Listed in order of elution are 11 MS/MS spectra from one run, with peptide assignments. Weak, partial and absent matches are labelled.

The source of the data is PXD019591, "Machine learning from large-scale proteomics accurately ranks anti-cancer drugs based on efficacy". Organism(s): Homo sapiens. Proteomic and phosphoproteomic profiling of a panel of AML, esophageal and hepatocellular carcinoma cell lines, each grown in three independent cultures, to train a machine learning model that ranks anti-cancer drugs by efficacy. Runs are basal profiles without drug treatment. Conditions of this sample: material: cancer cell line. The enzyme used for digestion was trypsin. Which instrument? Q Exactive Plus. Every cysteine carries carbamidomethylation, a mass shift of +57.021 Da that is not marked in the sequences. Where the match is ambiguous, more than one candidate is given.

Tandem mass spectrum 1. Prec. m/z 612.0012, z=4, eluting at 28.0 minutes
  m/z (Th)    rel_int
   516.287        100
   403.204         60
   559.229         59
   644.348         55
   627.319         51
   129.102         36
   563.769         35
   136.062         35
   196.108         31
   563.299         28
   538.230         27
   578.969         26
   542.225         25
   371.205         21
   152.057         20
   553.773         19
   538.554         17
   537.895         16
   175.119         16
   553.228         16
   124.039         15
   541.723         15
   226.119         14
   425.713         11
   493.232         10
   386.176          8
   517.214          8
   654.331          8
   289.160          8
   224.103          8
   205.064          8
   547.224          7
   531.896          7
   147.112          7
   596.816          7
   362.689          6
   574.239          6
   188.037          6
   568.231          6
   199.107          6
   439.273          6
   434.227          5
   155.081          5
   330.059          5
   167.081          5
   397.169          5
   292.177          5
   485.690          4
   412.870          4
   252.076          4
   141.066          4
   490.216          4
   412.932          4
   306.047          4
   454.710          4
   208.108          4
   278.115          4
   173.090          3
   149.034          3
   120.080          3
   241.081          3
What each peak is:
ion	m/z
b2-CH4SO	141.066
b3++	167.081
y1	175.119
b2	205.064
y2	289.160
y6-NH3++	362.689
y6++	371.205
y3-NH3	386.176
y3	403.204
y8-H3PO4++	434.227
y4	516.287
y5-NH3	627.319
y5	644.348
Plausible peptides:
1. GM[+15.9949]KDDKEEEEDGTGS[+79.9663]PQLNNR (90%)
2. GM[+15.9949]KDDKEEEEDGT[+79.9663]GSPQLNNR (10%)
Localization is not certain.
Monoisotopic mass: 2443.9799 Da | Bond coverage: 8 of 20

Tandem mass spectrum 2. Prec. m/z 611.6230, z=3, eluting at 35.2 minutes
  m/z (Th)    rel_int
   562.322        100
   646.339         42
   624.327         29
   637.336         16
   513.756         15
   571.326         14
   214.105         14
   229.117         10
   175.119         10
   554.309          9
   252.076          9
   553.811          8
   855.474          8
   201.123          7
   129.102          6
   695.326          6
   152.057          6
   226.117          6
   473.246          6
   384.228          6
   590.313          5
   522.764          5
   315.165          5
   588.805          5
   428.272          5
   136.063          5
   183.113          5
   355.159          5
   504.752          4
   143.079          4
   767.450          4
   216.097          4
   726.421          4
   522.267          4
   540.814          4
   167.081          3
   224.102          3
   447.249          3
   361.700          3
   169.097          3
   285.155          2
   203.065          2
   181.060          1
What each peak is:
ion	m/z
y1	175.119
a2	201.123
b2	229.117
PQE internal	355.159
y6++	384.228
y3	428.272
y11-H3PO4++	646.339
y11++	695.326
y6	767.450
Plausible peptides:
1. LDSQPQETS[+79.9663]PELPRR (80%)
2. LDSQPQET[+79.9663]SPELPRR (10%)
Localization is not certain.

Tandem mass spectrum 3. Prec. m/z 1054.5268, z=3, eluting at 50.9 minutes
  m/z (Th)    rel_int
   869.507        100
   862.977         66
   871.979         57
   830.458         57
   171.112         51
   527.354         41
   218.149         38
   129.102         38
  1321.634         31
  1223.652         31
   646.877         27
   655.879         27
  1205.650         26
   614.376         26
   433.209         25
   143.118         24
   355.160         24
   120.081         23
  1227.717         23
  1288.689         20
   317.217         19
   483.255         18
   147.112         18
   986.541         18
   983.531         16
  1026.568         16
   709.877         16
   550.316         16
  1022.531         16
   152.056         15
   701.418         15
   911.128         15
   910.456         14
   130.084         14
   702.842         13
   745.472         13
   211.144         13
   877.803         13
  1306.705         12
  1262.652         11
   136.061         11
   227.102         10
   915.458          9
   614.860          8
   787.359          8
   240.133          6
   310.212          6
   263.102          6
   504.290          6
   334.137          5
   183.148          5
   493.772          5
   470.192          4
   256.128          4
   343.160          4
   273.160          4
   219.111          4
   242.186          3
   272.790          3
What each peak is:
ion	m/z
F immonium	120.081
y1-H2O	129.102
y1-NH3	130.084
a2	143.118
y1	147.112
b2	171.112
PL-CO internal	183.148
PL internal	211.144
y2	218.149
AF internal	219.111
PE internal	227.102
LK internal	242.186
PAS internal	256.128
FD internal	263.102
PLV internal	310.212
y3	317.217
AFD internal	334.137
PASS internal	343.160
PEQ internal	355.160
b4	433.209
PEQK internal	483.255
PLHGV internal	504.290
y5	527.354
y7	701.418
y14-H3PO4++	702.842
b13++	709.877
b7	787.359
b15++	830.458
y9	869.507
b16-H3PO4++	871.979
b8	915.458
y13-H3PO4	1223.652
b11	1262.652
y13	1321.634
Plausible peptides:
1. VAFDPEQKPLHGVLKT[+79.9663]PTSS[+79.9663]PASSPLVAK (80%)
2. VAFDPEQKPLHGVLKT[+79.9663]PTS[+79.9663]SPASSPLVAK (15%)
Localization is not certain.

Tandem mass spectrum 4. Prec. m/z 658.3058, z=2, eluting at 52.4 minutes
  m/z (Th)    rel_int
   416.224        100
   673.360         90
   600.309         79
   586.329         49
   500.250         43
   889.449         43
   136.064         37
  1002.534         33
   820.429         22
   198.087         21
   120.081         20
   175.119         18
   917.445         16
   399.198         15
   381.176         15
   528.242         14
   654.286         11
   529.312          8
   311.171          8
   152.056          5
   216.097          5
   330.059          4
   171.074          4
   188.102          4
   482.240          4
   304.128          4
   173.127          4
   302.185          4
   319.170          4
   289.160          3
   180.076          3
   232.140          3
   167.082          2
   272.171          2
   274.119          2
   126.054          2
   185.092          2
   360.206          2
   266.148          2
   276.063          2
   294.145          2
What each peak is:
ion	m/z
F immonium	120.081
PS-H2O internal	167.082
y1	175.119
PS internal	185.092
a2	188.102
b2-H2O	198.087
b2	216.097
y2	232.140
b3-H2O	311.171
y3	319.170
y4-NH3	399.198
y4	416.224
y5	529.312
y6	586.329
y7	673.360
y8	820.429
y9-H3PO4	889.449
y10-H3PO4	1002.534
Plausible peptides:
1. QSIS[+79.9663]FSGLPSGR (99%)
Monoisotopic mass: 1314.5969 Da | Bond coverage: 9 of 11

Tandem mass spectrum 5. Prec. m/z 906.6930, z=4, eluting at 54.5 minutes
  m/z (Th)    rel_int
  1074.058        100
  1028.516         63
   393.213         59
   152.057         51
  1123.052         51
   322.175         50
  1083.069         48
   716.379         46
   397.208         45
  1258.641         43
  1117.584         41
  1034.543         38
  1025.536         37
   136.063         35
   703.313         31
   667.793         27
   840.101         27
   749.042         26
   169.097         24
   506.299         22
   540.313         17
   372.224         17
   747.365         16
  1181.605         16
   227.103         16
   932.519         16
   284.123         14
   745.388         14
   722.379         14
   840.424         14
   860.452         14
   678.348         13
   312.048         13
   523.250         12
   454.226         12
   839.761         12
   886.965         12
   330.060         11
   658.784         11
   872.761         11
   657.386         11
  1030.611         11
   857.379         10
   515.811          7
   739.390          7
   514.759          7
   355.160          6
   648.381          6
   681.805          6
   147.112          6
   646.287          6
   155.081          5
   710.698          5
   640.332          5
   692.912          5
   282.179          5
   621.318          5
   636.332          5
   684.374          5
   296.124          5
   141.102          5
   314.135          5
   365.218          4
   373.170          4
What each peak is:
ion	m/z
PA-CO internal	141.102
y1	147.112
GP internal	155.081
PA internal	169.097
PE internal	227.103
LPA internal	282.179
GPE internal	284.123
b3	322.175
a4	365.218
y3	372.224
LDGS internal	373.170
b4	393.213
PALD internal	397.208
PALDG internal	454.226
b5	506.299
y9++	515.811
PPAQE internal	523.250
y5	540.313
b6	621.318
y12-H2O++	648.381
y12++	657.386
b7	678.348
y13++	692.912
y20+++	722.379
b8-H2O	747.365
b9-H2O	860.452
y19-H2O++	1025.536
y9	1030.611
y19++	1034.543
y20-H2O++	1074.058
y20++	1083.069
y21-H3PO4++	1117.584
Plausible peptides:
1. [-17.0265]-QLPALDGSLMGPES[+79.9663]PPAQEEEAPVSPHKKPAPQK (50%)
2. [-17.0265]-QLPALDGSLMGPESPPAQEEEAPVS[+79.9663]PHKKPAPQK (30%)
3. [-17.0265]-QLPALDGS[+79.9663]LMGPESPPAQEEEAPVSPHKKPAPQK (10%)
Localization is not certain.

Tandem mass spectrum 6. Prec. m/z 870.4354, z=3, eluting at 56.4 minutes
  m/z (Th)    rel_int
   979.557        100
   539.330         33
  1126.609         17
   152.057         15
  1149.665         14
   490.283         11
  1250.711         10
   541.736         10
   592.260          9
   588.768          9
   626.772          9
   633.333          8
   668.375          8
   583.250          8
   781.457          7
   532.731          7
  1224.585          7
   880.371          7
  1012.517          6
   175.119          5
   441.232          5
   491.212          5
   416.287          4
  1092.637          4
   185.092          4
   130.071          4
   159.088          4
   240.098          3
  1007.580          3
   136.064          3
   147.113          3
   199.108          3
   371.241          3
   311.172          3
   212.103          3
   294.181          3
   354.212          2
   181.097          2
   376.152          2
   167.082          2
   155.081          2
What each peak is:
ion	m/z
y1	175.119
PT-H2O internal	181.097
PT internal	199.108
y3-NH3	354.212
y3	371.241
PTLE internal	441.232
y9++	490.283
b8-H2O++	491.212
y5	539.330
b9-H2O++	541.736
b10-H2O++	592.260
y6	668.375
y7	781.457
b7-H2O	880.371
y9	979.557
y10	1092.637
y11	1149.665
y12	1250.711
Plausible peptides:
1. RVSS[+79.9663]TWTTTTSATGLPTLEPAPVR (30%)
2. RVS[+79.9663]STWTTTTSATGLPTLEPAPVR (25%)
3. RVSST[+79.9663]WTTTTSATGLPTLEPAPVR (15%)
4. RVSSTWTTTTS[+79.9663]ATGLPTLEPAPVR (5%)
Localization is not certain.

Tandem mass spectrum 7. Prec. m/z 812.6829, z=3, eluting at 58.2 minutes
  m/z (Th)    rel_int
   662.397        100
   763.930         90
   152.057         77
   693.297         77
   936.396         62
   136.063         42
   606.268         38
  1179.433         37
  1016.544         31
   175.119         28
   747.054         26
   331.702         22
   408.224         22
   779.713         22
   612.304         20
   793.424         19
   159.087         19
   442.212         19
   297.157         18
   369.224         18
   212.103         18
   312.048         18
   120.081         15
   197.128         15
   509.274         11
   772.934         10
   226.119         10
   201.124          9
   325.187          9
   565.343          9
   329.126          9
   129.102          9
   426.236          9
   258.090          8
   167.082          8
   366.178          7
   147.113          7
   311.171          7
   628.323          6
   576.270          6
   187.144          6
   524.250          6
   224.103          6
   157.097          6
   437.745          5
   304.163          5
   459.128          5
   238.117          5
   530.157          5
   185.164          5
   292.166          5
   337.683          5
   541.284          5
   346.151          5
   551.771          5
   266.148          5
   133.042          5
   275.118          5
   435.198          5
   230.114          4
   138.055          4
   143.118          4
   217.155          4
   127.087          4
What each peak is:
ion	m/z
C(cam) immonium	133.042
y1	175.119
a2	187.144
b2-H2O	197.128
y2	304.163
PCA internal	329.126
y3	435.198
PCAL internal	442.212
SQY[+79.9663] internal	459.128
PCALV internal	541.284
y5	606.268
y6	693.297
y8	936.396
y9	1179.433
Plausible peptides:
1. LTESPCALVASQY[+79.9663]GWSGNMER (85%)
Monoisotopic mass: 2435.0287 Da | Bond coverage: 7 of 20

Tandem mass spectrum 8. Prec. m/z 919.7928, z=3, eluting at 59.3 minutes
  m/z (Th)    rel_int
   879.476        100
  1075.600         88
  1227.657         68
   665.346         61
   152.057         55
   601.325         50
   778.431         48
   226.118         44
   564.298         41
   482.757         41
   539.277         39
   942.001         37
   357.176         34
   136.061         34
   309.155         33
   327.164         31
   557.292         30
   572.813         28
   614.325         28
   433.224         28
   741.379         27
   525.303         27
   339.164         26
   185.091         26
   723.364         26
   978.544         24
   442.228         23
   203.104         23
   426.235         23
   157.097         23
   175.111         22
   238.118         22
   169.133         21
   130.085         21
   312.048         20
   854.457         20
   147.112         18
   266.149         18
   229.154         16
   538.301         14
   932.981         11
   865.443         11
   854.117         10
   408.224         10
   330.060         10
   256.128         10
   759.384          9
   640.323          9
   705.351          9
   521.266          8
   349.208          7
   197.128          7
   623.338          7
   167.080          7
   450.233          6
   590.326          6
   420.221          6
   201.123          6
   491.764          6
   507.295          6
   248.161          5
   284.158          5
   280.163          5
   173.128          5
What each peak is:
ion	m/z
y1-NH3	130.085
y1	147.112
y3++	175.111
b2-H2O	185.091
b2	203.104
PSA-H2O internal	238.118
y2	248.161
PSA internal	256.128
PQT-H2O internal	309.155
PQT internal	327.164
y3	349.208
TPSA internal	357.176
SLPQ internal	426.235
PQTVV internal	525.303
y10++	538.301
PSATSL internal	557.292
y5	564.298
y11-H3PO4++	572.813
y12-H3PO4++	623.338
y6	665.346
b8-H2O	741.379
b8	759.384
y7	778.431
y8	879.476
y9	978.544
y10	1075.600
Plausible peptides:
1. TTPSATSLPQTVVMTS[+79.9663]PVTLTSQTTK (95%)
Monoisotopic mass: 2756.3555 Da | Bond coverage: 11 of 25

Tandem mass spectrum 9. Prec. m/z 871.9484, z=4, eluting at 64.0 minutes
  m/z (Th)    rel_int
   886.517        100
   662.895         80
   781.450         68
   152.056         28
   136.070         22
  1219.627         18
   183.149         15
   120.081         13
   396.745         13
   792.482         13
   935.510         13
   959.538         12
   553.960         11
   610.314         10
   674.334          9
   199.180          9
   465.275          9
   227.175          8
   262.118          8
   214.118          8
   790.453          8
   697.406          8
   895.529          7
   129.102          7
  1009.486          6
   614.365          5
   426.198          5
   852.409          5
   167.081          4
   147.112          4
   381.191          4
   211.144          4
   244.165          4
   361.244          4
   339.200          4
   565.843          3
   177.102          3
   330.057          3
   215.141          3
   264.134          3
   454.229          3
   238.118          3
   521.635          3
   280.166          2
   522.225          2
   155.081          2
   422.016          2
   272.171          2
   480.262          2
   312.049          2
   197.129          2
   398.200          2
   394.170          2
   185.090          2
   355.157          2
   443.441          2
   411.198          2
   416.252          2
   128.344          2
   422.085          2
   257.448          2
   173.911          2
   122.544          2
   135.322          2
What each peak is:
ion	m/z
GP internal	155.081
PL-CO internal	183.149
a2	199.180
PL internal	211.144
b2	227.175
y2	272.171
PLQ internal	339.200
y7++	396.745
GPQQ internal	411.198
y15+++	553.960
y10++	565.843
y11++	614.365
y12++	662.895
y13-H3PO4++	697.406
y15-H3PO4++	781.450
y7	792.482
y17-H3PO4++	886.517
y17++	935.510
Plausible peptides:
1. ILEGPQQSLSGS[+79.9663]PLQPIPAS[+79.9663]PPPQIPPGLRPR (50%)
2. ILEGPQQS[+79.9663]LSGSPLQPIPAS[+79.9663]PPPQIPPGLRPR (20%)
3. ILEGPQQSLS[+79.9663]GSPLQPIPAS[+79.9663]PPPQIPPGLRPR (15%)
Localization is not certain.

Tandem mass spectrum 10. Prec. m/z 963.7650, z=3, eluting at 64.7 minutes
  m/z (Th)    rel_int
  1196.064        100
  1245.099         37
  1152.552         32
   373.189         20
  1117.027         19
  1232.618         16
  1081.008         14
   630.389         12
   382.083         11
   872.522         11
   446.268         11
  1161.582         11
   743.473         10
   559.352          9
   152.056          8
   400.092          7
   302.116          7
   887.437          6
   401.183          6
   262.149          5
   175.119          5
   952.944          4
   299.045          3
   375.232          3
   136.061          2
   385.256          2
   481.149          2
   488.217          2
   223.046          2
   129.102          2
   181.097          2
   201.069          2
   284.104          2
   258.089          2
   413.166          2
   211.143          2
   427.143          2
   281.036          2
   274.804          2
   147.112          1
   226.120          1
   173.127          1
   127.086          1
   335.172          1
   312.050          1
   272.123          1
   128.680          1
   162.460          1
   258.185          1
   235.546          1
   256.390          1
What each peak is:
ion	m/z
y1	175.119
b2-H3PO4	201.069
y2	262.149
b2-H2O	281.036
b2	299.045
b3-H3PO4	302.116
y3	375.232
b3-H2O	382.083
b3	400.092
b4-H3PO4	401.183
PGEE internal	413.166
y4	446.268
b4-H2O	481.149
b5-H3PO4	488.217
y5	559.352
y6	630.389
y7	743.473
y8	872.522
b9-H3PO4	887.437
y17++	952.944
y20++	1117.027
y21++	1152.552
y10	1161.582
y22++	1196.064
y11	1232.618
Plausible peptides:
1. S[+79.9663]MTVSAATRPGEEMEACEELALALSR (98%)
Monoisotopic mass: 2888.2755 Da | Bond coverage: 16 of 25

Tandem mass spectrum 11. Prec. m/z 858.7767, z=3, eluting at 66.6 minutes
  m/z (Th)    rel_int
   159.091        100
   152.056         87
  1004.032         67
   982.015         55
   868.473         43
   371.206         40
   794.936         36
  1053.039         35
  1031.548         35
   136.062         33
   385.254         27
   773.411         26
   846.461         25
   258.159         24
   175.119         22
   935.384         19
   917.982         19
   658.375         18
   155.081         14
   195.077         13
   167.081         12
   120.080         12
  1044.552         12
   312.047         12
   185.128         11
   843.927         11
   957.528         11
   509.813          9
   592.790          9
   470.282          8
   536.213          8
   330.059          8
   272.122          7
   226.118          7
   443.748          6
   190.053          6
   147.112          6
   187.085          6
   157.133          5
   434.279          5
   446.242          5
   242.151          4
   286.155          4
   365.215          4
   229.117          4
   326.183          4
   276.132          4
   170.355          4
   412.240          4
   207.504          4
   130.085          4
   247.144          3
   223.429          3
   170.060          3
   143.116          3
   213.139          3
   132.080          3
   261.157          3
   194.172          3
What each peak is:
ion	m/z
F immonium	120.080
a2	157.133
W immonium	159.091
y1	175.119
b2	185.128
VF internal	247.144
WV-CO internal	258.159
VGD internal	272.122
WV internal	286.155
b3	371.206
y3	385.254
y9-H3PO4++	509.813
y12-H3PO4++	658.375
y15-H3PO4++	794.936
y15++	843.927
y16-H3PO4++	868.473
y19-H3PO4++	1004.032
Plausible peptides:
1. LAWVGDVFTATPAEPRPLTS[+79.9663]PLR (75%)
2. LAWVGDVFTATPAEPRPLT[+79.9663]SPLR (10%)
Localization is not certain.